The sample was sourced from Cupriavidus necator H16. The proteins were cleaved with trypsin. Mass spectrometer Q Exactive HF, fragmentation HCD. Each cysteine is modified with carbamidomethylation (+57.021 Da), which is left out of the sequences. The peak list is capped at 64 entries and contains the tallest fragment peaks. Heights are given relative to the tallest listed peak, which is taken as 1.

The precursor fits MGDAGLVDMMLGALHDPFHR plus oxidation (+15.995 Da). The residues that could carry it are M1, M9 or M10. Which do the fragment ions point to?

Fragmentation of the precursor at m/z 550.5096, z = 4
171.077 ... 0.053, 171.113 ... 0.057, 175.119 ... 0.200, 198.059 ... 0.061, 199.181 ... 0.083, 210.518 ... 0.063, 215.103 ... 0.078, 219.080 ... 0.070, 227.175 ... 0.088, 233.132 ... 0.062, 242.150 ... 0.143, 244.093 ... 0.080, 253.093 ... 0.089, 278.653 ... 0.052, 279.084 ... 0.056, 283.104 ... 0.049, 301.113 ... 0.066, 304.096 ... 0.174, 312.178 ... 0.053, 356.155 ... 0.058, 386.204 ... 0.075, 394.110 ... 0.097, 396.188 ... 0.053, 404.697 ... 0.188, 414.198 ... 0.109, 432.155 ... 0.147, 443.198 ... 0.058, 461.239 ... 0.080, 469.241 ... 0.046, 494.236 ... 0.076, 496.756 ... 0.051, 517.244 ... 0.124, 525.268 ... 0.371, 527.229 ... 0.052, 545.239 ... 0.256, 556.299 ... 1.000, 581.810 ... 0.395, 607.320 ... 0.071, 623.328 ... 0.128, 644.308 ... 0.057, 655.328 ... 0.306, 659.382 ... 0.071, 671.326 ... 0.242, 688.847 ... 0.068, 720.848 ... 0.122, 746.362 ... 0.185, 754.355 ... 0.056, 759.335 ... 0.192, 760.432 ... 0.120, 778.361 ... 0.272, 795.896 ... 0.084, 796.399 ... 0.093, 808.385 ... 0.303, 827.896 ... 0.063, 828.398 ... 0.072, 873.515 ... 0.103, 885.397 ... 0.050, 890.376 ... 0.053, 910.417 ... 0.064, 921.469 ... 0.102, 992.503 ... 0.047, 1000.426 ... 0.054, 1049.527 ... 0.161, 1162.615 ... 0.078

The modification is placed on M10, which gives MGDAGLVDMM[+15.9949]LGALHDPFHR. Fits M10, not M9: y11++ at 655.328 and b9 at 890.376. The site that agrees with b6 at 545.239, y11++ at 655.328 and y13++ at 778.361 is M10 and not M1.

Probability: 0.98
Peak labels:
171.11 → int(GL)
175.12 → y1
215.10 → int(VD)
242.15 → int(AGL)
244.09 → int(GDA)
253.09 → int(HD)
278.65 → y4++
279.08 → int(MM[+15.9949])
301.11 → int(GDAG)
304.10 → b3
312.18 → y2
394.11 → int(DMM[+15.9949])
404.70 → y6++
432.16 → b5
461.24 → y7++
496.76 → y8++
517.24 → a6
525.27 → y9++
527.23 → b6-H2O
545.24 → b6
556.30 → y4
581.81 → y10++
623.33 → y11-CH4SO++
644.31 → b7
655.33 → y11++
671.33 → y5
688.85 → y12-CH4SO++
720.85 → y12++
746.36 → y13-CH4SO++
759.34 → b8
778.36 → y13++
795.90 → y14-CH4SO++
796.40 → y14-CH4SO++ isotope
808.39 → y6
827.90 → y14++
828.40 → y14++ isotope
890.38 → b9
921.47 → y7
992.50 → y8
1049.53 → y9
1162.62 → y10